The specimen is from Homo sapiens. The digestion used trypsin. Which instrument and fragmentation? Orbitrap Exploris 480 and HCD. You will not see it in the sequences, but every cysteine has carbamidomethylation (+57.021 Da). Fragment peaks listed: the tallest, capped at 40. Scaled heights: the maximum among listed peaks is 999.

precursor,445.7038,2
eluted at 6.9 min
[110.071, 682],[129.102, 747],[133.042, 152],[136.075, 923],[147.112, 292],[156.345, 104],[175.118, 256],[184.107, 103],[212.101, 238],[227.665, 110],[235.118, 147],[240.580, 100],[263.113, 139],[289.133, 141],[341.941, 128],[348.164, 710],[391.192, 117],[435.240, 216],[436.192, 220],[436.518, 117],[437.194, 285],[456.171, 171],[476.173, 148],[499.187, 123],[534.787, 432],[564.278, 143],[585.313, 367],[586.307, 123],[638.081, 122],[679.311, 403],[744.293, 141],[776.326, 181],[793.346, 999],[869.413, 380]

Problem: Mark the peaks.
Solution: 129.102: y1-H2O | 133.042: immonium C(cam) | 147.112: y1 | 184.107: a2 | 212.101: b2 | 435.240: y3 | 437.194: p-NH3 2+ | 456.171: b4 | 564.278: y4 | 679.311: y5 | 744.293: b6 | 776.326: y6-NH3 | 793.346: y6

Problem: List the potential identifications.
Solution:
1. PNDECKK, probability 0.98

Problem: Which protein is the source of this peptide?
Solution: Kallikrein-1 (KLK1, P06870), residues 181 to 187.

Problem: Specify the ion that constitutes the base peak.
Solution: That's y6 at m/z 793.346, in other words the last 6 residues (NDECKK), charge 1+.

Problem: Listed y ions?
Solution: y1, y3, y4, y5 and y6.